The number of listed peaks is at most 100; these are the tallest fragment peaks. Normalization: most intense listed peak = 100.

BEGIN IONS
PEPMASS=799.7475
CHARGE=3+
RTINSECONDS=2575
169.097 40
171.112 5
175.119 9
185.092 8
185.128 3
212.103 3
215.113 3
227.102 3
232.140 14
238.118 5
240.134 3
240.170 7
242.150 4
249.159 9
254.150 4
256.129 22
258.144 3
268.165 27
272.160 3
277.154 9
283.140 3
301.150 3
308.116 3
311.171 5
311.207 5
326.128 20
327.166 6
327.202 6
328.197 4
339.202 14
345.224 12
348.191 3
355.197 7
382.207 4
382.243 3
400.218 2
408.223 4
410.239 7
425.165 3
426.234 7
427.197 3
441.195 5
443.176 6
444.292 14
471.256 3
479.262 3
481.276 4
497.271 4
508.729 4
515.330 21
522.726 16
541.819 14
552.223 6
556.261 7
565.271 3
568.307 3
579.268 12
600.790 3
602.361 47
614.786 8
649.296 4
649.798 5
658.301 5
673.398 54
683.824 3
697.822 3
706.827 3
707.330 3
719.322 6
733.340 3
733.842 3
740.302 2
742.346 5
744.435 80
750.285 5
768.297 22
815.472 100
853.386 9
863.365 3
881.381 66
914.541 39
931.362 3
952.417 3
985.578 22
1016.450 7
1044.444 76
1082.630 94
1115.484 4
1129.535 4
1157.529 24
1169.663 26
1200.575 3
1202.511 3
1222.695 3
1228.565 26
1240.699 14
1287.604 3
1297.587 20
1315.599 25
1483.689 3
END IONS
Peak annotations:
y9: 815.472
y12: 1082.630
y8: 744.435
b9: 1044.444
b8: 881.381
y7: 673.398
y6: 602.361
internal PA: 169.097
y10: 914.541
internal PAV: 268.165
b11: 1228.565
y13: 1169.663
b12: 1315.599
b10: 1157.529
internal ASP: 256.129
b7: 768.297
y11: 985.578
y5: 515.330
b3: 326.128
b12-H2O: 1297.587
b9^2: 522.726
y4: 444.292
y14: 1240.699
internal PAVA: 339.202
y2: 232.140
y12^2: 541.819
b10^2: 579.268
y3: 345.224
y1: 175.119
internal IY-CO: 249.159
a8: 853.386
internal IY: 277.154
internal SP: 185.092
b11^2: 614.786
a9: 1016.450
internal PAVAA: 410.239
internal PESEI: 556.261
internal SPAV: 355.197
internal ASPA: 327.166
internal PESEIY: 719.322
b5: 552.223
internal PESE: 443.176
internal ASP-H2O: 238.118
b7-H2O: 750.285
b12-H2O^2+i: 649.798
b12^2: 658.301
b14^2: 742.346
internal AV: 171.112
b8^2: 441.195
internal AVA: 242.150
internal PAVAAA: 481.276
y3-NH3: 328.197
b12-H2O^2: 649.296
a10: 1129.535
internal LAS-H2O: 254.150
y2-NH3: 215.113
internal LA: 185.128
internal LAS: 272.160
b14-H2O^2+i: 733.842
b14-H2O^2: 733.340
internal PE: 227.102
b14: 1483.689
y14-H2O: 1222.695
b13-H2O^2: 697.822
internal SAV: 258.144
internal SAV-H2O: 240.134
b13^2+i: 707.330
a11: 1200.575
b3-H2O: 308.116
internal YLA: 348.191
b8-H2O: 863.365
a12: 1287.604
internal AAAS: 301.150
b13^2: 706.827
a7: 740.302
Ranking:
1) MGHPESEIYLASPAVAAASAVLGR: very strong, 99%
Modifications: none
Elemental formula: C105H169N29O33S
Backbone bonds with an ion: 19 of 23
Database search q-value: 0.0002
Neutral mass: 2396.221 Da
Stretches of unproven order: M1-H3, P4-E5, S6-E7

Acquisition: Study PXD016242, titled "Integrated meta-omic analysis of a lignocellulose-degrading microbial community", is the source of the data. Conditions of this sample: organism: SEM1b microbial consortium (Ruminiclostridium thermocellum, Coprothermobacter proteolyticus, Methanothermobacter thermautotrophicus and others); material: cells from culture; medium: spruce cellulose medium; time: 13 h. Protease: trypsin. Mass spectrometer Q Exactive, fragmentation HCD.